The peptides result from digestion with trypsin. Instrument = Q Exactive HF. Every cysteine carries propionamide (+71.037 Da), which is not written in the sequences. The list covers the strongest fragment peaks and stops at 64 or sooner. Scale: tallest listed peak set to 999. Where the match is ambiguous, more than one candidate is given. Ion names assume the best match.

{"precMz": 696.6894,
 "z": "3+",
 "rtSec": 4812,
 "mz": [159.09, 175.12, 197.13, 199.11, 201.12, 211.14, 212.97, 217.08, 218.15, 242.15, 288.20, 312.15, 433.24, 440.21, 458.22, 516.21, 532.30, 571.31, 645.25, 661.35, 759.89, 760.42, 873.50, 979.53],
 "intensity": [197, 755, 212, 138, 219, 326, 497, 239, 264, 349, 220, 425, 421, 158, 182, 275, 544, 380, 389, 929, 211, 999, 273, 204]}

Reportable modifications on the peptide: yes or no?
No modifications to list.

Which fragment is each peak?
y2 +AK	218.15
y4 +SQ	433.24
y5 +V	532.30
y6 +E	661.35
y7 +V	760.42
y8 +L	873.50
b2 +DT	217.08
b4 +LQ	458.22
b5 +L	571.31
y2-17	201.12
b3-18	312.15
b4-18	440.21
internal-LP	211.14
internal-LQ	242.15
internal-PMSAE	516.21
internal-PMSAEE	645.25

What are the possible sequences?
DTLQLPMSAEELVEVSQAK
Reliability: confident, 99%
Next best: n/a

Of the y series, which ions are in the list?
y2, y4, y5, y6, y7 and y8.

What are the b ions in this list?
b2, b4 and b5.

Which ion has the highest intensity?
The peak at m/z 760.42 is y7: the last 7 residues (VEVSQAK), charge 1+.

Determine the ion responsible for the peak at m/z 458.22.
At m/z 458.22 the ion is b4, which denotes the first 4 residues (DTLQ), charge 1+.